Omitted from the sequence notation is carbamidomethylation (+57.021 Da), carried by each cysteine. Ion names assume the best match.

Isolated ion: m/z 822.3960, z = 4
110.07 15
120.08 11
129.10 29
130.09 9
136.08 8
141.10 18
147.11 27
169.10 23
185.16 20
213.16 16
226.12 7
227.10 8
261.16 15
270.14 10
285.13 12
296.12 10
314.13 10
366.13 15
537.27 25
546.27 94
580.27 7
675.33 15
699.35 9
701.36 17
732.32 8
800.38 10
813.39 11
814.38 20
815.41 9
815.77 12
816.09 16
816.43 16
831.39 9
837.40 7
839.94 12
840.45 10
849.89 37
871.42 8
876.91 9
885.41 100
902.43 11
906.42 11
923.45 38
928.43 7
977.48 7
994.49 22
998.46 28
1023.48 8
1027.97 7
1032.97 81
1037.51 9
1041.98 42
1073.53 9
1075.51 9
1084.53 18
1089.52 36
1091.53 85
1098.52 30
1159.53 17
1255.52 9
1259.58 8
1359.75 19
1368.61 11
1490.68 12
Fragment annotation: y1 +K (147.11) | y2 +N (261.16) | y6 (675.33) | y8 +TF (923.45) | y9 +A (994.49) | y10 +P (1091.53) | y10^2+ (546.27) | b7 (701.36) | b9 +SN (902.43) | b11 +QE (1159.53) | b11^2+ (580.27) | b14 +PYA (1490.68) | b15^2+ +H (814.38) | b16^2+ +A (849.89) | b17^2+ +A (885.41) | b19^2+ +PE (998.46) | b20^2+ +S (1041.98) | b21^2+ +I (1098.52) | b25^3+ (871.42) | y1-H2O (129.10) | y1-NH3 (130.09) | y8-NH3 (906.42) | y10-H2O (1073.53) | y10-H2O^2+ (537.27) | b20-H2O^2+ (1032.97) | b21-H2O^2+ (1089.52) | AP-CO internal (141.10) | AP internal (169.10) | EP internal (227.10) | PAT internal (270.14) | PES-H2O internal (296.12) | PES internal (314.13) | imm H (110.07) | imm F (120.08) | imm Y (136.08)
Putative peptide: GRTASIDSNQEPYAHAAPESIPATFEDAVNK, probability 0.99
PTMs: none
Monoisotopic mass: 3285.5538 Da
Precursor error: +0.3 ppm
Share of listed intensity explained: 75%
Bonds covered: 15 of 30
Protein's organism: Mus musculus
Measured neutral mass: 3285.555 Da
Stretches of unproven order: G1-D7, S8-N9, Q10-E11, P12-A14, P18-E19, T24-F25, E26-V29

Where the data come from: The study covers Homo sapiens and Mus musculus. Experimental condition: strain: C57BL/6; material: cerebellum; genotype: Sacs knockout; extract: whole tissue lysate (8 M urea); method: Orbitrap Exploris 480. The proteins underwent trypsin digestion. The technique used to fragment the peptides was HCD.